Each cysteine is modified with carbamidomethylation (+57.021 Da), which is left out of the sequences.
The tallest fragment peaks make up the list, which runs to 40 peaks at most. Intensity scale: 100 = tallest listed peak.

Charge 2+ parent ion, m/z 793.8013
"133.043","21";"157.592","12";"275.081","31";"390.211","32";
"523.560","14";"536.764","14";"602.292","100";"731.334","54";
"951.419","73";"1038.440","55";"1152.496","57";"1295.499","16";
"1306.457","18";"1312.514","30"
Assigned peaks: 390.211 y(4), 602.292 y(6), 731.334 y(7), 951.419 y(9), 1152.496 y(11), 1312.514 y(12), 275.081 b(2), 1295.499 y(12)-NH3, 133.043 a(1)
Best candidate: CNCNSGYEPDASGR
Confidence: 99%
Mods: only the fixed ones | Elemental formula: C60H91N21O26S2 | Precursor error: -0.3 ppm | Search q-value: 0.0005 | Source protein: Fibrillin-2 (FBN2, P35556) | Protein positions: 793-806 | Protein's organism: Homo sapiens | Neutral mass: 1585.588 Da | Order taken from the database: C1-N2, N4-S5, G6-Y7, P9-D10, A11-R14

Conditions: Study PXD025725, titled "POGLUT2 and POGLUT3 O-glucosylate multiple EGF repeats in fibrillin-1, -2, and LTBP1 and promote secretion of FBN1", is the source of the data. Taxonomy: Homo sapiens. Sample details: strain: HEK293T; material: recombinant protein purified from conditioned medium; genotype: wild type; protein: FBN2 N-terminal fragment. The proteins had been digested by trypsin. Acquisition: HCD on Q Exactive.